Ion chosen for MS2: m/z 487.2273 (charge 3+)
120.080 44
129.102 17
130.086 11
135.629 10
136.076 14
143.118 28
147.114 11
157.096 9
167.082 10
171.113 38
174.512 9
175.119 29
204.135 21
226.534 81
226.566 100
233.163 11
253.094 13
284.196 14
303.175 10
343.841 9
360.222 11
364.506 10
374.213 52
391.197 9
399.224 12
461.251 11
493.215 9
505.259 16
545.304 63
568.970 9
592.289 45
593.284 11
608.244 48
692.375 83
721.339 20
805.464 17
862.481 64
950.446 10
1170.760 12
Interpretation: EMIHDLESMAQR, 0.99
Modified residues: none | Mass error: +0.4 ppm | Share of listed intensity explained: 23% | Cleavages seen: 6 of 11 | Observed mass: 1458.660 Da | Residues whose order the peaks leave open: E1-L6
Peaks accounted for:
120.080 44 ?
129.102 17 ?
130.086 11 ?
135.629 10 ?
136.076 14 ?
143.118 28 ?
147.114 11 ?
157.096 9 ?
167.082 10 ?
171.113 38 ?
174.512 9 ?
175.119 29 y(1)
204.135 21 ?
226.534 81 ?
226.566 100 ?
233.163 11 ?
253.094 13 ?
284.196 14 ?
303.175 10 y(2)
343.841 9 ?
360.222 11 ?
364.506 10 ?
374.213 52 y(3)
391.197 9 ?
399.224 12 ?
461.251 11 ?
493.215 9 b(4)-H2O
505.259 16 y(4)
545.304 63 ?
568.970 9 ?
592.289 45 y(5)
593.284 11 ?
608.244 48 b(5)-H2O
692.375 83 ?
721.339 20 y(6)
805.464 17 ?
862.481 64 ?
950.446 10 ?
1170.760 12 ?

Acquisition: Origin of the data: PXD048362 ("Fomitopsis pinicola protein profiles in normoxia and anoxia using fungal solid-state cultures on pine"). The origin of the sample is Fomitopsis pinicola. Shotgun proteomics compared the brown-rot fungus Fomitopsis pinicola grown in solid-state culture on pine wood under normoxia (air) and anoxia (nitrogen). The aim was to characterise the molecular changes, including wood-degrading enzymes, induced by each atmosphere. The digestion used trypsin. Analysis was carried out on Orbitrap Exploris 480.